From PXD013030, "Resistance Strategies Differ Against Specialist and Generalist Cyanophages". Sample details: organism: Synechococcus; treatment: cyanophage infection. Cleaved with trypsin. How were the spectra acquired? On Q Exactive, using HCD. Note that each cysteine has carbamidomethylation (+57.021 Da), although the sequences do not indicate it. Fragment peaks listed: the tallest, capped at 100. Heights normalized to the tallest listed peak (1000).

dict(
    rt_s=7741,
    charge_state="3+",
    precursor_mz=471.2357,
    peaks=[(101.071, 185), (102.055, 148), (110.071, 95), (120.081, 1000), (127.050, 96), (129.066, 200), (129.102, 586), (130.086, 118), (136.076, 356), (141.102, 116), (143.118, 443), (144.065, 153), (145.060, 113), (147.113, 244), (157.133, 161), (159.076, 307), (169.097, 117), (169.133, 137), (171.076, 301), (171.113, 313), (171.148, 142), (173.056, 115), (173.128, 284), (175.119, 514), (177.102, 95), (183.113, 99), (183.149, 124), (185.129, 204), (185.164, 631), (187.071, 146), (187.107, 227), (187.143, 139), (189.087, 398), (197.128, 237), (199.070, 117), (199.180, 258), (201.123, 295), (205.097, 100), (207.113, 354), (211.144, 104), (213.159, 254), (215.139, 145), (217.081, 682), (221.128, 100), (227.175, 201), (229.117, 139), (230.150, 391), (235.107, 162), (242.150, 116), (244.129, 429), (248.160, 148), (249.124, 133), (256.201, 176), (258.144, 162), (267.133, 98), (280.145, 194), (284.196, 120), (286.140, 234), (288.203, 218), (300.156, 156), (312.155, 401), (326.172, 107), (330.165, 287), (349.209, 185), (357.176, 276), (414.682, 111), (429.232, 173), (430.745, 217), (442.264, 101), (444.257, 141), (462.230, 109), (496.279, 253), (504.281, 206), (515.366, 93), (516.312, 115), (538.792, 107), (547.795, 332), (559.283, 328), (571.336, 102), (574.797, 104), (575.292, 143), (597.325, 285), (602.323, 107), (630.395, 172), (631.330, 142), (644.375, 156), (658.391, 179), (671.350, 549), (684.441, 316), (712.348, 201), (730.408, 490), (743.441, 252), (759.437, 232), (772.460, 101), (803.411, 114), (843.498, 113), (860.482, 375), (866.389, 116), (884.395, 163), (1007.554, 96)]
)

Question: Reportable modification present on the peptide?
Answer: No, none.

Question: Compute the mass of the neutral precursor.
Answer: First m/z − 1.00728, then × 3: 1410.685 Da.

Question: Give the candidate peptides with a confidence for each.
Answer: DTLVVGDDTFTTK
Confidence: 0.99

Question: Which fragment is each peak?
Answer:
  120.081 immonium F
  129.102 y(1)-H2O
  130.086 y(1)-NH3
  147.113 y(1)
  189.087 a(2)
  199.070 b(2)-H2O
  217.081 b(2)
  230.150 y(2)-H2O
  248.160 y(2)
  312.155 b(3)-H2O
  330.165 b(3)
  349.209 y(3)
  429.232 b(4)
  496.279 y(4)
  597.325 y(5)
  712.348 y(6)
  866.389 y(8)-H2O
  884.395 y(8)
Probably mixed in: TDVSFTEDVLKR [z=3] - y(1) 175.119, y(4) 515.366, y(5) 630.395, y(6) 759.437, y(7) 860.482, y(8) 1007.554